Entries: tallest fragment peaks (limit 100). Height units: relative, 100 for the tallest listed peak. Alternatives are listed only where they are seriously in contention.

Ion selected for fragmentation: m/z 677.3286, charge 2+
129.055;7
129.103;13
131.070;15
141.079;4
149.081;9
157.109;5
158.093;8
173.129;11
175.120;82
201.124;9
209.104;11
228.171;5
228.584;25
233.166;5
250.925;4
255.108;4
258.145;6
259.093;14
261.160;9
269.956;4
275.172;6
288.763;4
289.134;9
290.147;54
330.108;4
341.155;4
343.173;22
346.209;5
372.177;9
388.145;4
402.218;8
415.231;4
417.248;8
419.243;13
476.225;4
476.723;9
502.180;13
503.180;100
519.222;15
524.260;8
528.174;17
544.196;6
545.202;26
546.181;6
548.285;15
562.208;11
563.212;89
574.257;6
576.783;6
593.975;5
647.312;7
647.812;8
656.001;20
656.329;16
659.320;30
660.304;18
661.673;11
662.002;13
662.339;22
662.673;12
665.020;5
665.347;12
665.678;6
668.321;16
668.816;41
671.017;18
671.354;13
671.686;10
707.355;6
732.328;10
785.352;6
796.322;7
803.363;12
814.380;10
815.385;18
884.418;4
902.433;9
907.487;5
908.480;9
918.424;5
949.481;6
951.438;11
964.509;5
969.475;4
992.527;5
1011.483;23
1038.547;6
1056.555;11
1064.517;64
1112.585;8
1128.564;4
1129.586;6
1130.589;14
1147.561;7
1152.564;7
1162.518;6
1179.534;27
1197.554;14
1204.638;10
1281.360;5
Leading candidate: RADVQHLEDDR - very high
Elemental formula: C54H88N20O21
Calculated monoisotopic mass: 1352.6433 Da
Intensity explained: 29%
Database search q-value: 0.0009
Source protein: Centrosomal protein of 55 kDa (CEP55, Q53EZ4)
Stretches of unproven order: A2-D3, V4-H6, L7-E8
Labelled peaks:
175.120,y1
1064.517,b9
290.147,y2
668.816,precursor-NH3(2+)
1179.534,b10
1011.483,y8
343.173,b3
668.321,precursor-H2O(2+)
1197.554,y10
158.093,y1-NH3
402.218,b7-NH3(2+)
647.312,y5
707.355,b6
1162.518,b10-NH3
949.481,b8
157.109,y1-H2O
388.145,y3-NH3

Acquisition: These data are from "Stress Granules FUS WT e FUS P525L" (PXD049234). The material is from Homo sapiens. Sample details: material: stress granule immunoprecipitate; genotype: FUS wild type; treatment: anti-GFP pull-down (GFP-G3BP1); stress: sodium arsenite 0.5 mM. Digest: trypsin. MS/MS on Orbitrap Exploris 480, fragmentation by HCD.